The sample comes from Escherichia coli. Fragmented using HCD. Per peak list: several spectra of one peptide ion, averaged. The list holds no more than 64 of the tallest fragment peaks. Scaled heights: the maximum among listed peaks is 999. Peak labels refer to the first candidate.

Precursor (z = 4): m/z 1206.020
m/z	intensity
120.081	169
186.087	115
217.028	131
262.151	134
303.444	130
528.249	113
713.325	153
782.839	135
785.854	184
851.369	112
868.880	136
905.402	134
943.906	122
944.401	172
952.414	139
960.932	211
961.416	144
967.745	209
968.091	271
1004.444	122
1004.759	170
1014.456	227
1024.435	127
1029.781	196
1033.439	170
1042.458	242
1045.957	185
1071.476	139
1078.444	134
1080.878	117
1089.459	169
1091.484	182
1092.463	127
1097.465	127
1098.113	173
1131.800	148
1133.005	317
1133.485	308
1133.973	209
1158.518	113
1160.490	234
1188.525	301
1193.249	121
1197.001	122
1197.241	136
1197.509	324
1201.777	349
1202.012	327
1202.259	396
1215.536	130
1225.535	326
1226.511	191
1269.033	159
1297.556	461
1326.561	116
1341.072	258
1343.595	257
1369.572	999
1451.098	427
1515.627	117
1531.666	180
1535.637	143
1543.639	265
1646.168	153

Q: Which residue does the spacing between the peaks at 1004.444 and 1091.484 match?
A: The difference is 87.040, which corresponds to serine (S), residue mass 87.032.

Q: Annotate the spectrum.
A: 262.15 y2, 528.25 y4, 713.33 y6, 1004.44 y9, 1091.48 y10, 782.84 y16^2, 851.37 y17^2, 943.91 y19^2, 1045.96 y21^2, 1089.46 y22^2, 1133.01 y23^2, 1197.00 y24^2, 1225.54 y25^2, 1269.03 y26^2, 1297.56 y27^2, 1341.07 y28^2, 1369.57 y29^2, 1451.10 y30^2, 967.75 y30^3, 1543.64 y32^2, 1078.44 y33^3, 1097.47 y34^3, 1326.56 y42^3, 1014.46 b10, 1071.48 b11, 1158.52 b12, 1215.54 b13, 1343.60 b14, 1531.67 b16, 960.93 b20^2, 1042.46 b21^2, 1188.53 y24-NH3^2, 1197.51 b13-H2O, 785.85 b17-H2O^2, 952.41 b20-NH3^2, 1033.44 b21-H2O^2, 1133.97 b24-H2O^2, 1201.78 precursor-NH3^4, 186.09 internal-GQ, 120.08 imm. F, 944.40 y19^2 isotope, 968.09 y30^3 isotope, 1202.01 precursor-NH3^4 isotope, 1202.26 precursor-NH3^4 2nd isotope

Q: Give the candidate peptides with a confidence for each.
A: ETSGFGQHGLGSGQSTGFGQYGSGSGQSSGFGQHGSGSGQSSGFGQHESR
How sure: 0.99
Next best: none close